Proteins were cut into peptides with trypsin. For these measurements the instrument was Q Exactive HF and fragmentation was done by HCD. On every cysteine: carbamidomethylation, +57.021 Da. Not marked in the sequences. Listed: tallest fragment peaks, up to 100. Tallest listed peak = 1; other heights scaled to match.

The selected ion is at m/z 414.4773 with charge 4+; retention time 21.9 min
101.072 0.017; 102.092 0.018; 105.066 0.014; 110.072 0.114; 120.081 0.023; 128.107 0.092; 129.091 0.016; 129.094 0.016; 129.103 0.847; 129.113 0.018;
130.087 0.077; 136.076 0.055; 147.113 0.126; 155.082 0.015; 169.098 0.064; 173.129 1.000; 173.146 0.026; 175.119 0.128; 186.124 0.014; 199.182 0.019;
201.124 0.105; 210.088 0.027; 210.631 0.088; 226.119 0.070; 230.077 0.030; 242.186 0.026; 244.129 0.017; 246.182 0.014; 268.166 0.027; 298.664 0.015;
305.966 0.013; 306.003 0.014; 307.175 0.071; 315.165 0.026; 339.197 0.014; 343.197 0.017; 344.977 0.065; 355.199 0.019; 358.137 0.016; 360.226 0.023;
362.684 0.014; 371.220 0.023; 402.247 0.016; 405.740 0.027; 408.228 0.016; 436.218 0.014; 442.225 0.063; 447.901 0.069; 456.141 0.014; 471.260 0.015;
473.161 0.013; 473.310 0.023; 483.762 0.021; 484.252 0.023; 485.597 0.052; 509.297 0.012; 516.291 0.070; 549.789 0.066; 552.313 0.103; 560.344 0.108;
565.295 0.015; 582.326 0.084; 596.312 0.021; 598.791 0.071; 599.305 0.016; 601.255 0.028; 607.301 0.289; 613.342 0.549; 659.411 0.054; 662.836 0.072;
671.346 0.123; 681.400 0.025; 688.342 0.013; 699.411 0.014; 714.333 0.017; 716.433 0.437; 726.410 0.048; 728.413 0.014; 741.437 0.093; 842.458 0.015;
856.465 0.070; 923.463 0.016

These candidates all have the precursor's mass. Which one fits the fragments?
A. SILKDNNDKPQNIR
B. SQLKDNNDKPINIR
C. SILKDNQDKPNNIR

Choice C (SILKDNQDKPNNIR). Matches among the b and y ions: 8 for A, 2 for B and 14 for C.

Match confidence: 99%
Fragment matches:
ion	m/z
y1	175.119
y3	402.247
y4	516.291
y5	613.342
y5 2+	307.175
y6	741.437
y6 2+	371.220
y7	856.465
y9 2+	549.789
y10 2+	607.301
y11 2+	671.346
y11 3+	447.901
y12 3+	485.597
b2	201.124
y5-NH3	596.312
y5-NH3 2+	298.664
y8-H2O 2+	483.762
y8-NH3 2+	484.252
y10-NH3 2+	598.791
y11-NH3 2+	662.836
a2	173.129
internal DN	230.077
internal LK	242.186
internal KD	244.129
internal DNQ	358.137
internal LKDN	471.260
internal DNQD	473.161
Q immonium	101.072
R immonium	129.113